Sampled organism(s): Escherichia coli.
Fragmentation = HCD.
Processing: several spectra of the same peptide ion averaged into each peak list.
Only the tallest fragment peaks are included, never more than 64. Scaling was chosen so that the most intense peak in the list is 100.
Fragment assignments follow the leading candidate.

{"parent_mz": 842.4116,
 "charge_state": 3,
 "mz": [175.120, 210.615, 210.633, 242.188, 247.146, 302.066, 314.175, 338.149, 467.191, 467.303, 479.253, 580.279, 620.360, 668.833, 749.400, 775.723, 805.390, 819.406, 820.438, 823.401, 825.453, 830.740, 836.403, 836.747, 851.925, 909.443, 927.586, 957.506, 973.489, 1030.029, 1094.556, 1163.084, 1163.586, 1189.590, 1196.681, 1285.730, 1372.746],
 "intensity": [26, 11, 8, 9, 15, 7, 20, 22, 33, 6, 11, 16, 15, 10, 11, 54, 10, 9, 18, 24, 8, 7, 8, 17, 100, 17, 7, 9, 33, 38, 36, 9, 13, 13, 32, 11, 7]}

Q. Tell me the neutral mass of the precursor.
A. The neutral mass is 2524.213 Da, from (m/z − 1.00728) × 3.

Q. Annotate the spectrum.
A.
* 175.120 = y1 +R
* 620.360 = y5
* 749.400 = y6 +E
* 820.438 = y7 +A
* 957.506 = y8 +H
* 479.253 = y8++
* 1189.590 = y10 +TM
* 851.925 = y14++
* 909.443 = y15++ +D
* 973.489 = y16++ +K
* 1030.029 = y17++ +I
* 1094.556 = y18++ +E
* 1163.084 = y19++ +H
* 775.723 = y19+++
* 338.149 = b3 +AEH
* 467.191 = b4 +E
* 580.279 = b5 +I
* 823.401 = b7 +KD
* 668.833 = b11++
* 805.390 = b7-H2O
* 836.747 = precursor-NH3+++
* 242.188 = int. IK
* 1163.586 = y19++ isotope

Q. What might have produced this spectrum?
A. AEHEIKDIREDTMHAEFNALR
Certainty: 0.99
Alternative assignments: none